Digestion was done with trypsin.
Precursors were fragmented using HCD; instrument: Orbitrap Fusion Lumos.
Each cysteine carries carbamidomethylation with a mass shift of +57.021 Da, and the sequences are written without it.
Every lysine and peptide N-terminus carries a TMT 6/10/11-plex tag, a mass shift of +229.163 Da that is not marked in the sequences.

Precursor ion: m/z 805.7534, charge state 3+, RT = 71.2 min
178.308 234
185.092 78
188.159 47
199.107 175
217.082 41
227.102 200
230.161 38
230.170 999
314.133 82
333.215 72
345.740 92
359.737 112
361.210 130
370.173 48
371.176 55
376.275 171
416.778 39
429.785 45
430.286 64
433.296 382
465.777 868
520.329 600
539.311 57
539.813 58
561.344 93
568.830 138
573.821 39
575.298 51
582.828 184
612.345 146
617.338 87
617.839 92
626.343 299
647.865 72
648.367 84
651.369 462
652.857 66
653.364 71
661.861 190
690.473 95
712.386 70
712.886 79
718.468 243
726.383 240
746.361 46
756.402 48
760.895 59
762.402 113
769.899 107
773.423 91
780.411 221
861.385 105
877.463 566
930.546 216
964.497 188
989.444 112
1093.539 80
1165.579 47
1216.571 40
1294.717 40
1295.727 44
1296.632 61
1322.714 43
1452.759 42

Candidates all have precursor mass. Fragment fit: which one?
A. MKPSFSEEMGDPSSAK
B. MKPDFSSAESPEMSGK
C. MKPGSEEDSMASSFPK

MKPDFSSAESPEMSGK, option B. Ion types: b and y; matched: 5 for A, 20 for B and 4 for C.

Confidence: confident
Assignments: {"int(SP)": 185.092, "int(PE-CO)": 199.107, "int(ES)": 217.082, "int(PE)": 227.102, "tag ion": 230.170, "int(ESP)": 314.133, "a1+": 333.215, "b2++": 359.737, "b1+": 361.210, "y1+": 376.275, "y2+": 433.296, "b4++": 465.777, "y3+": 520.329, "b5++": 539.311, "b5++ 13C": 539.813, "b6-H2O++": 573.821, "b6++": 582.828, "b7-H2O++": 617.338, "b7-H2O++ 13C": 617.839, "b7++": 626.343, "y4+": 651.369, "b8-H2O++": 652.857, "b8-H2O++ 13C": 653.364, "b8++": 661.861, "a2+": 690.473, "b2+": 718.468, "b9++": 726.383, "b10-H2O++": 760.895, "y5-H2O+": 762.402, "b10++": 769.899, "y5+": 780.411, "y6+": 877.463, "b4+": 930.546, "y7+": 964.497, "y8+": 1093.539, "a8+": 1294.717, "a8+ 13C": 1295.727, "b8+": 1322.714}